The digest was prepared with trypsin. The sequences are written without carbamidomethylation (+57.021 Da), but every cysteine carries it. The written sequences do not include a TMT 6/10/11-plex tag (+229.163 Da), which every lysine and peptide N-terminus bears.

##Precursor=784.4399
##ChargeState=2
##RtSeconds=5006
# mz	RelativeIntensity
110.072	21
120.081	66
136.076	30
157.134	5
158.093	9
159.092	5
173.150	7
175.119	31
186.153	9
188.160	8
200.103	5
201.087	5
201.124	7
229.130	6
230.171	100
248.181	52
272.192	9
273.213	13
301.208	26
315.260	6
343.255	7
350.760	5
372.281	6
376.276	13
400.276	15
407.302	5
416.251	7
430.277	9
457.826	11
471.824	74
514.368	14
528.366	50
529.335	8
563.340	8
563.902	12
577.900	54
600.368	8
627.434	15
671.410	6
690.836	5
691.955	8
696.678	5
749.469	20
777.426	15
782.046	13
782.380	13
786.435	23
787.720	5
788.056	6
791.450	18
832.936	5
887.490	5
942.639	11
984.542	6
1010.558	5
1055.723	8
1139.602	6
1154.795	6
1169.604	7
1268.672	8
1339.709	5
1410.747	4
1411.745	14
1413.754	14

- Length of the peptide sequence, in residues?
  Length: 12 residues.

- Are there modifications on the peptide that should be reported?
  No modification to report.

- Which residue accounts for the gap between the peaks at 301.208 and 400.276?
  The two peaks differ by 99.068; this matches valine (V), residue mass 99.068.

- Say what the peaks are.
  175.12 y1 | 430.28 y4 | 777.43 y7 | 301.21 b1 | 400.28 b2 | 563.34 b3 | 791.45 b5 | 158.09 y1-NH3 | 229.13 y2-NH3 | 273.21 a1 | 372.28 a2 | 120.08 immonium F | 136.08 immonium Y | 230.17 intact tag

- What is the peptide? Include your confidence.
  {"AVYLDFAEAIAR": 0.99}

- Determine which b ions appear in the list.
  b1, b2, b3 and b5.